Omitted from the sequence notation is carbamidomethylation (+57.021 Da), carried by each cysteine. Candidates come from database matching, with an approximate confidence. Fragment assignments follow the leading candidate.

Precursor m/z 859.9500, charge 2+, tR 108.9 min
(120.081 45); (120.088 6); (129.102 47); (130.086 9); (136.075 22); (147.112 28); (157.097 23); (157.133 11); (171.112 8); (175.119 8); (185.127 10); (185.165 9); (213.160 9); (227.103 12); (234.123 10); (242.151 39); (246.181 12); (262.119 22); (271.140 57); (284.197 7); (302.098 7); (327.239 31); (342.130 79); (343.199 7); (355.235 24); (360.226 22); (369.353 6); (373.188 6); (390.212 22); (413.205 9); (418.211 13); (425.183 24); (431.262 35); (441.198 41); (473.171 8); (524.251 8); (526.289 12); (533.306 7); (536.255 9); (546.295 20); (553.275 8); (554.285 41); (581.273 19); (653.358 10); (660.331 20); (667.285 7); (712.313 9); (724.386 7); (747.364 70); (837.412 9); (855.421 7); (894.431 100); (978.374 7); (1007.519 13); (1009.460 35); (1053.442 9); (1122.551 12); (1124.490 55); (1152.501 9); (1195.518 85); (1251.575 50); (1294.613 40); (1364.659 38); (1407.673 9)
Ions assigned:
y8 894.431
y11 1251.575
b3 242.151
y12 1364.659
a4 327.239
b4 355.235
Y immonium 136.075
y9 1007.519
y10 1122.551
a2 157.133
b2 185.127
y7 837.412
y4 524.251
y1 175.119
int IGL 284.197
Candidate: AIGLLEDLGAIEYADR
How sure: 99%
Elemental formula: C76H123N19O26 | Theoretical neutral mass: 1717.8887 Da | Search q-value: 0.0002 | Protein's organism: Bacillus subtilis | Stretches of unproven order: A1-I2, A10-E12, Y13-D15

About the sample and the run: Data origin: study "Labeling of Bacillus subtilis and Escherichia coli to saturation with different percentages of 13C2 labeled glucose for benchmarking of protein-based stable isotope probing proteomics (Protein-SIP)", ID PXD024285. The study's record names Escherichia coli and Bacillus subtilis subsp. subtilis 6051-HGW. Cell pellets lysed in SDS/DTT buffer at 95 °C, FASP tryptic digestion; 400-800 ng peptides on C18 precolumn and 50 cm PepMap C18 column, 140 min gradient, Q Exactive Plus, MS1 resolution 70,000, data-dependent MS/MS. Sample conditions: strain: ATCC 6051; material: cells; medium: Bacillus minimal medium with glucose; treatment: glucose-2-13C labeling; dose: 0% 13C2 glucose (natural abundance). Enzyme: trypsin. For these measurements the instrument was Q Exactive Plus and fragmentation was done by HCD.